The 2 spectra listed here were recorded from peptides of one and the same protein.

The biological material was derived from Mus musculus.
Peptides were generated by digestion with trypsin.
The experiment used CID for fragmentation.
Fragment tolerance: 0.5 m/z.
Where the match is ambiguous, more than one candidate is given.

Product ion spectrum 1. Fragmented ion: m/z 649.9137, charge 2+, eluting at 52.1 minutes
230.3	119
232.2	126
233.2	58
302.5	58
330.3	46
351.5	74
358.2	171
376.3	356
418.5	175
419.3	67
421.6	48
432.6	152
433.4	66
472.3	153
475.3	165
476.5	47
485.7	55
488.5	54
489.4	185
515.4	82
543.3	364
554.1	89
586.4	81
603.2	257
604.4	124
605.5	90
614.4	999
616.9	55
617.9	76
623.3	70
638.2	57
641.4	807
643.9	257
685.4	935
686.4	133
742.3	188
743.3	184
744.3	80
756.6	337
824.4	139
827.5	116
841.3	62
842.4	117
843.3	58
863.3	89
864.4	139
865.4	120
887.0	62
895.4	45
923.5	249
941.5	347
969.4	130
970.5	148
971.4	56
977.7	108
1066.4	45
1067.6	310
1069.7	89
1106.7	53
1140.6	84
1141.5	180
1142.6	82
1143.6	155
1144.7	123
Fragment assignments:
m/z 376.3: y1 +K(tmt)
m/z 475.3: y2 +V
m/z 685.4: y4 +PL
m/z 756.6: y5 +A
m/z 827.5: y6 +A
m/z 941.5: y7 +N
m/z 358.2: b1 +(tmt)-Q
m/z 472.3: b2 +N
m/z 543.3: b3 +A
m/z 614.4: b4 +A
m/z 824.4: b6 +PL
m/z 923.5: b7 +V
m/z 330.3: a1
m/z 515.4: a3
m/z 586.4: a4
m/z 476.5: y2 M+1
m/z 686.4: y4 M+1
Possible sequences:
  (tmt)-QNAAPLVK(tmt): near certain, 99%

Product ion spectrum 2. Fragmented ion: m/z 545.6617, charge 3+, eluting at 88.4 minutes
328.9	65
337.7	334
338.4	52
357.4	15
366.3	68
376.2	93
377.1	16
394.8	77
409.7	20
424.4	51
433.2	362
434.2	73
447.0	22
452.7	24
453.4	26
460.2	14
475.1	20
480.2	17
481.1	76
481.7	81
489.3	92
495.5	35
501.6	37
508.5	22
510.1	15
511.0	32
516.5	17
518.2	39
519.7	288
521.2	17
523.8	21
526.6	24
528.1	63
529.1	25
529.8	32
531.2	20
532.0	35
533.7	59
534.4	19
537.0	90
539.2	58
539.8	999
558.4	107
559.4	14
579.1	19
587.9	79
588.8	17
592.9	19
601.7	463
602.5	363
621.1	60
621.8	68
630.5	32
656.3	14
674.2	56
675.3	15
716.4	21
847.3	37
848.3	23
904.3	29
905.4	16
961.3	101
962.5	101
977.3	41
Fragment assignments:
m/z 376.2: y1 +K(tmt)
m/z 433.2: y2 +G
m/z 674.2: y5 +PGS
m/z 337.7: y5(2+)
m/z 366.3: y6(2+) +G
m/z 394.8: y7(2+) +G
m/z 716.4: b4
m/z 847.3: b5 +M
m/z 904.3: b6 +G
m/z 452.7: b6(2+)
m/z 961.3: b7 +G
m/z 481.7: b7(2+)
m/z 529.8: b8(2+) +P
m/z 558.4: b9(2+) +G
m/z 601.7: b10(2+) +S
m/z 539.8: precursor-18(3+)
m/z 377.1: y1 M+1
m/z 434.2: y2 M+1
m/z 675.3: y5 M+1
m/z 848.3: b5 M+1
m/z 905.4: b6 M+1
Possible sequences:
  (tmt)-IIFLMGGPGSGK(tmt): near certain, 99%

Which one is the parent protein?
Adenylate kinase isoenzyme 5 (Ak5, Q920P5).

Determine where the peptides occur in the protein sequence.
QNAAPLVK (280-287), IIFLMGGPGSGK (378-389).

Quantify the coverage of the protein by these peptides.
4%, that is 20 of 562 residues.